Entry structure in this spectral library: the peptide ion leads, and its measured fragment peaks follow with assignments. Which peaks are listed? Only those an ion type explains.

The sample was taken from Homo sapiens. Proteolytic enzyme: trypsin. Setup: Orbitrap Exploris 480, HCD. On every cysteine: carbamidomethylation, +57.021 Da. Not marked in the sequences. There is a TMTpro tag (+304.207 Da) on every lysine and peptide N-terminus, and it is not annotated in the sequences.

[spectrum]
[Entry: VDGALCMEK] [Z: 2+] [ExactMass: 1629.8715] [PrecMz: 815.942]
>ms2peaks
305.214 | 98 (whole tag)
376.287 | 31 (a1)
404.283 | 71 (b1)
451.319 | 84 (y1)
519.309 | 100 (b2)
562.351 | 12 (y2-H2O)
580.362 | 23 (y2)
647.369 | 22 (b4)
711.402 | 25 (y3)
760.452 | 12 (b5)
871.434 | 35 (y4)
920.482 | 12 (b6)
984.512 | 17 (y5)
1112.573 | 88 (y7)
1162.550 | 59 (b8-H2O)
1180.566 | 27 (b8)
1227.601 | 67 (y8)
Estimated probability: 99%

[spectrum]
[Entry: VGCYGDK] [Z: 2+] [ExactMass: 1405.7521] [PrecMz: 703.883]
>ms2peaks
305.214 | 84 (whole tag)
376.287 | 54 (a1)
404.282 | 95 (b1)
451.319 | 100 (y1)
461.303 | 27 (b2)
566.345 | 20 (y2)
593.339 | 18 (a3)
621.334 | 47 (b3)
623.367 | 58 (y3)
756.401 | 20 (a4)
784.397 | 36 (b4)
786.430 | 40 (y4)
841.415 | 17 (b5)
946.463 | 15 (y5)
956.444 | 75 (b6)
1003.482 | 100 (y6)
Estimated probability: 99%